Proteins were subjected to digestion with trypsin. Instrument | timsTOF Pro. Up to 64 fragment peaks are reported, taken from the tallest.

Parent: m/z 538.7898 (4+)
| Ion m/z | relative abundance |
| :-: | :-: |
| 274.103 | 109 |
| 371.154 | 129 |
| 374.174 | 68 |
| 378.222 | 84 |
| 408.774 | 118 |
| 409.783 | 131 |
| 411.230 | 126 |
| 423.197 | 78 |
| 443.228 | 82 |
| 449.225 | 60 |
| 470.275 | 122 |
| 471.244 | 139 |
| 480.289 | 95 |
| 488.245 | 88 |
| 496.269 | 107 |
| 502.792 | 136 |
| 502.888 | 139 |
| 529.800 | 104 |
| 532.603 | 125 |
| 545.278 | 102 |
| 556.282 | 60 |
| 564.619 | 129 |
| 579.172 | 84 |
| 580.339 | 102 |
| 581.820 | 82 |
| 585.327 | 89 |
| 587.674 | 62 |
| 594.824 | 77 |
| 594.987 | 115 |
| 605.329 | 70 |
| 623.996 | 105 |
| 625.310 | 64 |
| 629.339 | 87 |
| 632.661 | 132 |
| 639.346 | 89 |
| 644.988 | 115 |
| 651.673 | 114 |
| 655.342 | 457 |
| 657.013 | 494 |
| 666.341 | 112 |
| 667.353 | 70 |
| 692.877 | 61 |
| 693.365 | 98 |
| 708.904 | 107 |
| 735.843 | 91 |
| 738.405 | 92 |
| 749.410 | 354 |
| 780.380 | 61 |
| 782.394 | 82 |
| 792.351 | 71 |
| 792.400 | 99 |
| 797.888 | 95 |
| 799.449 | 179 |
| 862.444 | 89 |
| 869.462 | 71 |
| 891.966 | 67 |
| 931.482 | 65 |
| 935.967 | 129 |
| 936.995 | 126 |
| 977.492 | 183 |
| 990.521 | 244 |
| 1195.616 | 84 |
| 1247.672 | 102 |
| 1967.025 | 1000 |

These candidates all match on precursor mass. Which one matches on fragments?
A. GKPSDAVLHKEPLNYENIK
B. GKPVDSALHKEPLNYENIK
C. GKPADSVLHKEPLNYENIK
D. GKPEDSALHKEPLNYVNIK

A - GKPSDAVLHKEPLNYENIK. Matched b and y ions per candidate: 14 for A, 11 for B, 12 for C and 2 for D.

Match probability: 99%
Peak assignments:
mz,ion
274.103,internal-SDA
371.154,internal-PSDA
496.269,b14(3+)
556.282,b6
581.820,b11(2+)
594.987,y15(3+)
623.996,y16(3+)
655.342,b7
666.341,y5
692.877,y11(2+)
749.410,y12(2+)
780.380,y6
891.966,y15(2+)
990.521,y8
1247.672,y10
1967.025,y17